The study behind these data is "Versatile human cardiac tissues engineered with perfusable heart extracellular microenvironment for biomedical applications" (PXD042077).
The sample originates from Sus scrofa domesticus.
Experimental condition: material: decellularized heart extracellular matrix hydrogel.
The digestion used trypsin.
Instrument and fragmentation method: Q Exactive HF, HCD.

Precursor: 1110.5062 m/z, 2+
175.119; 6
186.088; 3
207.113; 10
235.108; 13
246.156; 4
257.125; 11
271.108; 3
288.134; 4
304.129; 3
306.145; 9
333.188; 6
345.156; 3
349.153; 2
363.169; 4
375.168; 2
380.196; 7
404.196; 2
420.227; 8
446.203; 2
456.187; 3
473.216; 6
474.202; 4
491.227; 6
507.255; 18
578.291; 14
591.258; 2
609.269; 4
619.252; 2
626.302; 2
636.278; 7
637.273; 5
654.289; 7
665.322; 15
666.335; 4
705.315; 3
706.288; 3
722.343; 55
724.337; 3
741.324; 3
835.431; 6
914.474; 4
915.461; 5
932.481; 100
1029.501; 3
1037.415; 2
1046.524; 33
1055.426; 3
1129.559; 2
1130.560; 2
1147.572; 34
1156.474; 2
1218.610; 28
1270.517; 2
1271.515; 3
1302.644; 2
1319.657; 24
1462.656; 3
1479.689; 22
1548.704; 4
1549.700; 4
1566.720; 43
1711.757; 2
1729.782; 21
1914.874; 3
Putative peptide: SFAGQYSC(cam)TATNPIGSASSSAR
Certainty: 99%
Other contenders: none
Elemental formula: C91H142N28O35S | Theoretical neutral mass: 2218.9913 Da | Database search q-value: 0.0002
Assigned peaks:
932.481 → y10
722.343 → y8
1566.720 → y16
1147.572 → y12
1046.524 → y11
1218.610 → y13
1319.657 → y14
1479.689 → y15
1729.782 → y17
507.255 → y5
665.322 → y7
578.291 → y6
235.108 → b2
257.125 → internal-AGQ
207.113 → a2
306.145 → b3
636.278 → b6-H2O
654.289 → b6
835.431 → y9
491.227 → b5
333.188 → y3
473.216 → b5-H2O
175.119 → y1
915.461 → y10-NH3
1549.700 → y16-NH3
363.169 → b4
914.474 → y10-H2O
474.202 → b5-NH3
1548.704 → y16-H2O
288.134 → b3-H2O
246.156 → y2
186.088 → internal-GQ
705.315 → y8-NH3
741.324 → b7
345.156 → b4-H2O
1462.656 → y15-NH3
1271.515 → b12-H2O isotope
1029.501 → y11-NH3
1914.874 → y19
1055.426 → b10-H2O
349.153 → internal-GQY
1156.474 → b11-H2O
1130.560 → y12-H2O isotope
1270.517 → b12-H2O
1129.559 → y12-H2O
404.196 → internal-FAGQ